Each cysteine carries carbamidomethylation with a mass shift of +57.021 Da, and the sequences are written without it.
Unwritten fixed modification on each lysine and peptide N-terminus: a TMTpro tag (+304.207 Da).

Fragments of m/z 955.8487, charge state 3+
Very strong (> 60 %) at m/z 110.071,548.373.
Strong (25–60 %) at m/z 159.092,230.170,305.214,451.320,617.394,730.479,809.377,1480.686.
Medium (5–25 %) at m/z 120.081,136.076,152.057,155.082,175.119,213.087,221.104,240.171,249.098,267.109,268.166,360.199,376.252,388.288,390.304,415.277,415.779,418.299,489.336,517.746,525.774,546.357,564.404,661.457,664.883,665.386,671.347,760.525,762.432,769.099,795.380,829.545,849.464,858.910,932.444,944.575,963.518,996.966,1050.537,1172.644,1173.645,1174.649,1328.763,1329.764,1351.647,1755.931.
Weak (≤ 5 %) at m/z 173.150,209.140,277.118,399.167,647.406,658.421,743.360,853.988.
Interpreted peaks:
* 451.320 = y1+ +K
* 548.373 = y2+ +P
* 661.457 = y3+ +L
* 760.525 = y4+ +V
* 418.299 = b1+ +L
* 546.357 = b2+ +Q
* 647.406 = b3+ +T
* 762.432 = b4+ +D
* 849.464 = b5+ +S
* 1050.537 = b7+ +NS
* 1351.647 = b9+ +WD
* 1480.686 = b10+ +E
* 809.377 = b11++ +H
* 858.910 = b12++ +V
* 932.444 = b13++ +F
* 996.966 = b14++ +E
* 390.304 = a1+
* 249.098 = int. EH-H2O
* 267.109 = int. EH
* 277.118 = int. FE
* 110.071 = Imm-H
* 120.081 = Imm-F
* 159.092 = Imm-W
* 305.214 = tag ion
Call: LQTDSNSWDEHVFELVLPK [99%]
Monoisotopic mass: 2864.5206 Da; Share of listed intensity explained: 54%; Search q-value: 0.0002; Source protein: Dual E2 ubiquitin-conjugating enzyme/E3 ubiquitin-protein ligase BIRC6 (BIRC6, Q9NR09); Location: 1079-1097; Stretches of unproven order: N6-S7, W8-D9

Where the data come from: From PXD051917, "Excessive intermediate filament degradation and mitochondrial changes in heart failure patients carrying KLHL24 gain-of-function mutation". Origin (species): Homo sapiens. The sample was digested using trypsin. Spectra were recorded on Orbitrap Exploris 480 using HCD fragmentation.